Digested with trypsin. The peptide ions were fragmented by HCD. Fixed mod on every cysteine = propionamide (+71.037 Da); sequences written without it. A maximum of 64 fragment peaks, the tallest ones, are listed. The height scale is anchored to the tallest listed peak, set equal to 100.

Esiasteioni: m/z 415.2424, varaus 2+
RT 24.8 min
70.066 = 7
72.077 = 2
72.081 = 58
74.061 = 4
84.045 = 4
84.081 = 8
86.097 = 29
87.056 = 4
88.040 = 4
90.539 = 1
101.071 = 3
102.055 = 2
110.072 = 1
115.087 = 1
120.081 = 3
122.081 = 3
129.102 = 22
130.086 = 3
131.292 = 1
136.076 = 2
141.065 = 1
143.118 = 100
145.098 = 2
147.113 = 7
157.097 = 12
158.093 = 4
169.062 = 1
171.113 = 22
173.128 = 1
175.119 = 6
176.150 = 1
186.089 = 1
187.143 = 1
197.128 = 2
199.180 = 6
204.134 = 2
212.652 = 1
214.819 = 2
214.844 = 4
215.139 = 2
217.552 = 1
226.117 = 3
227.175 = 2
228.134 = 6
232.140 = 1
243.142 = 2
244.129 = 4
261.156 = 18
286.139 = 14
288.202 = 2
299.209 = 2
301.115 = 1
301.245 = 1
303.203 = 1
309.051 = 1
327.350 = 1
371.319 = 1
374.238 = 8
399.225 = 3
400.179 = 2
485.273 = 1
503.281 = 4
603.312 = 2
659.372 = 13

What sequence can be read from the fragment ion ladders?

Precursor: m/z 415.2424; charge: 2+; neutral mass: 828.470 Da.

Reading the y ions from the C-terminus, with water plus a proton (19.018) as the start:
y1 147.113: +128.095 = K
y2 261.156: +114.043 = N
y3 374.238: +113.082 = L/I
y4 503.281: +129.043 = E
y? 659.372: +156.091 = a mass that would fit R, or G + V
Delta mass, final y ion to intact peptide (MH+): 170.11 = a mass that would fit A + V, or G + L/I

b fragments, read from the N-terminus, starting with one proton (1.007):
b2 171.113: +170.106 = a mass that would fit A + V, or G + L/I
b3 228.134: +57.021 = G

Across the two ladders, b 228.134 to the complement of y 503.281: 99.07 = V

Result: [170.106]GVELNK, incomplete where a mass is shown. Leu and Ile weigh the same, so both are written L.

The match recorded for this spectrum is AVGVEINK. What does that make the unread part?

170.106 = AV (calculated 170.106)
Total: 828.471 Da calculated, 828.470 Da from the precursor.

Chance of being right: 99%
Fragment annotation:
147.113 → y1 +K
261.156 → y2 +N
374.238 → y3 +I
503.281 → y4 +E
659.372 → y6 +GV
171.113 → b2 +AV
228.134 → b3 +G
129.102 → y1-H2O
130.086 → y1-NH3
244.129 → y2-NH3
485.273 → y4-H2O
243.142 → y4-H2O^2
143.118 → a2
157.097 → int. VG
286.139 → int. GVE
399.225 → int. GVEI
72.081 → immonium V
84.045 → immonium E-H2O
84.081 → immonium K-NH3
86.097 → immonium L/I
87.056 → immonium N
102.055 → immonium E